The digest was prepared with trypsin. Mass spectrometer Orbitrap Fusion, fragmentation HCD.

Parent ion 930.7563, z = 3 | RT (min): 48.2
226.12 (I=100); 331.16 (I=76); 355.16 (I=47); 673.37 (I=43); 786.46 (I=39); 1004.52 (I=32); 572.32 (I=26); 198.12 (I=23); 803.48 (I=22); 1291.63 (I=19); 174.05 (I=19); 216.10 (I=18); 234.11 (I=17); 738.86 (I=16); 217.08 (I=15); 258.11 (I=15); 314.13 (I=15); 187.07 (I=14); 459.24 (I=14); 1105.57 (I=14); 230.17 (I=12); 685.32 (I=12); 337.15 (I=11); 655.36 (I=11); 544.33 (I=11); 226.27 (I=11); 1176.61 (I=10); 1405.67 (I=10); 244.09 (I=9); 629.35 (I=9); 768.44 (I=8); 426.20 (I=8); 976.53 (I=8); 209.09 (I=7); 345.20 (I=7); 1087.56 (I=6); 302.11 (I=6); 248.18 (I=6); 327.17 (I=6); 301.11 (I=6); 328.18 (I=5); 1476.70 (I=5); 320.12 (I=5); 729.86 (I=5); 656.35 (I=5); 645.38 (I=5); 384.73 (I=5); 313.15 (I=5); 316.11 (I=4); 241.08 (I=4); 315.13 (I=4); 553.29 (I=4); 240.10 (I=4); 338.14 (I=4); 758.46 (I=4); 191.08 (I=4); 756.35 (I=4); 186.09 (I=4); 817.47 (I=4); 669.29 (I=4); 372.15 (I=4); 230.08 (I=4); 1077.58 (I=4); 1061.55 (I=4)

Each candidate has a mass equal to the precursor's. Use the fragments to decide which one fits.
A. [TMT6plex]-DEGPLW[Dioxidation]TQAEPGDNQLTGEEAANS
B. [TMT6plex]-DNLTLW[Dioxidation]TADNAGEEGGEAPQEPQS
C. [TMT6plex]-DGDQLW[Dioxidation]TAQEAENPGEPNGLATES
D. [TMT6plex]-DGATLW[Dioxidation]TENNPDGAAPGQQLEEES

[TMT6plex]-DNLTLW[Dioxidation]TADNAGEEGGEAPQEPQS, candidate B. b and y ions matched to peaks: 1 for A, 15 for B, 2 for C and 1 for D.

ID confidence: fairly high, 90%
Marked peaks:
186.09 → int(NA)
187.07 → int(AD)
198.12 → int(PQ-CO)
216.10 → y2-H2O
217.08 → y2-NH3
226.12 → int(PQ)
230.08 → int(DN)
230.17 → tag ion
234.11 → y2
240.10 → int(QE-H2O)
244.09 → int(EGG)
258.11 → int(QE)
301.11 → int(ADN)
302.11 → int(W[Dioxidation]T-H2O)
313.15 → y3-H2O
314.13 → y3-NH3
316.11 → int(GEE)
320.12 → int(W[Dioxidation]T)
331.16 → y3
337.15 → int(PQE-H2O)
345.20 → b1
355.16 → int(PQE)
372.15 → int(ADNA)
459.24 → b2
572.32 → b3
645.38 → a4
655.36 → b4-H2O
673.37 → b4
685.32 → y6
756.35 → y7
758.46 → a5
768.44 → b5-H2O
786.46 → b5
976.53 → a6
1004.52 → b6
1077.58 → a7
1087.56 → b7-H2O
1105.57 → b7
1176.61 → b8
1291.63 → b9
1405.67 → b10
1476.70 → b11